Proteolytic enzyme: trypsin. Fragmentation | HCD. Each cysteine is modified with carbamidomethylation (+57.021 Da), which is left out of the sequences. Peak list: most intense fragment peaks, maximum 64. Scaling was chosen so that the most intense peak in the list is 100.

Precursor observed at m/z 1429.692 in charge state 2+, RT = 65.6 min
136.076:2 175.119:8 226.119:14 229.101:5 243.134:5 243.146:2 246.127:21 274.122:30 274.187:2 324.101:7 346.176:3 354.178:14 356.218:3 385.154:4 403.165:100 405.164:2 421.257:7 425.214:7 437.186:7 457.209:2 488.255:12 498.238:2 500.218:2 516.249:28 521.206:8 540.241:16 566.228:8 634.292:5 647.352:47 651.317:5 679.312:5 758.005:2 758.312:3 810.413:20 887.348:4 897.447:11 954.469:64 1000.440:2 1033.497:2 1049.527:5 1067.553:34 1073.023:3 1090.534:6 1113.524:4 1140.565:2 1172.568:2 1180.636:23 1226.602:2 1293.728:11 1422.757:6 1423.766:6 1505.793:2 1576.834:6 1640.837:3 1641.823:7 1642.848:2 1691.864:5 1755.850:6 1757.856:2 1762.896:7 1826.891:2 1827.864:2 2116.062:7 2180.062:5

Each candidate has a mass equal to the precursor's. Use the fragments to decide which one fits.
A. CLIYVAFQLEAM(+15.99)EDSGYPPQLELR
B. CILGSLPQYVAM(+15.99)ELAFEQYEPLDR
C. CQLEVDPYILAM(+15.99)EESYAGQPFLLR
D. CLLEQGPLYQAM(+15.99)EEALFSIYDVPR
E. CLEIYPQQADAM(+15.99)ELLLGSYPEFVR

E, sequence CLEIYPQQADAM(+15.99)ELLLGSYPEFVR.

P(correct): 99%
Fragment ions: 136.076 immonium Y; 175.119 y(1)+; 226.119 internal PQ; 243.134 internal LE; 246.127 a(2)+; 274.122 b(2)+; 274.187 y(2)+; 354.178 internal PQQ; 356.218 internal LEI; 385.154 b(3)-H2O+; 403.165 b(3)+; 421.257 y(3)+; 425.214 internal PQQA; 488.255 a(4)+; 498.238 b(4)-H2O+; 516.249 b(4)+; 540.241 internal PQQAD; 647.352 y(5)+; 651.317 a(5)+; 679.312 b(5)+; 810.413 y(6)+; 897.447 y(7)+; 954.469 y(8)+; 1033.497 y(18)-NH3++; 1067.553 y(9)+; 1090.534 y(19)++; 1180.636 y(10)+; 1293.728 y(11)+; 1422.757 y(12)+; 1423.766 y(12)+ isotope; 1505.793 y(13)-CH4SO+; 1576.834 y(14)-CH4SO+; 1640.837 y(14)+; 1691.864 y(15)-CH4SO+; 1755.850 y(15)+; 1762.896 y(16)-CH4SO+; 1826.891 y(16)+; 2116.062 y(19)-CH4SO+; 2180.062 y(19)+